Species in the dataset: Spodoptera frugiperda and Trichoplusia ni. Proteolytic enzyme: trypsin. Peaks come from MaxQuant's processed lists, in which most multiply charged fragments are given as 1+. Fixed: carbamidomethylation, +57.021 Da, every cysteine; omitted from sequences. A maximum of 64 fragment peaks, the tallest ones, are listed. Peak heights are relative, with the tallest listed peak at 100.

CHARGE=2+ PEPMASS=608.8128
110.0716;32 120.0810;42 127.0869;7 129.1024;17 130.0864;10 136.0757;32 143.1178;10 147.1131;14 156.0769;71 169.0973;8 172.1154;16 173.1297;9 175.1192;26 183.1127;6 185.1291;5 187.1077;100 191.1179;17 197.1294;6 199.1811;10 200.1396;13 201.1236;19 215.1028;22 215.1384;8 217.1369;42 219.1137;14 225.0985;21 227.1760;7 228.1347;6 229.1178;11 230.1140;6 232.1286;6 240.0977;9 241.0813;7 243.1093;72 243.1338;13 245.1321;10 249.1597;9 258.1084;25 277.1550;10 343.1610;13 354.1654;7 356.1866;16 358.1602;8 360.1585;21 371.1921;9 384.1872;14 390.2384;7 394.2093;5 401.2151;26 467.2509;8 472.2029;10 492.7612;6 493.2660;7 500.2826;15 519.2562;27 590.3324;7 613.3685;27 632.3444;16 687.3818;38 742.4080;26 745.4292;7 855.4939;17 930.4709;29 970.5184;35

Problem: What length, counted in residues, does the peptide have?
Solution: It has 10 residues.

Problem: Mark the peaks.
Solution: 156.08: y1 +H; 243.11: y2 +S; 519.26: y4 +YI; 632.34: y5 +I; 745.43: y6 +L; 215.10: b2 +DV; 343.16: b3 +Q; 472.20: b4 +E; 225.10: y2-H2O; 492.76: y8-H2O^2+; 187.11: a2; 371.19: internal QEL; 390.24: internal LIY; 110.07: imm(H); 136.08: imm(Y)

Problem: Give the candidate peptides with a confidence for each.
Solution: DVQELIYISH
Match probability: 0.99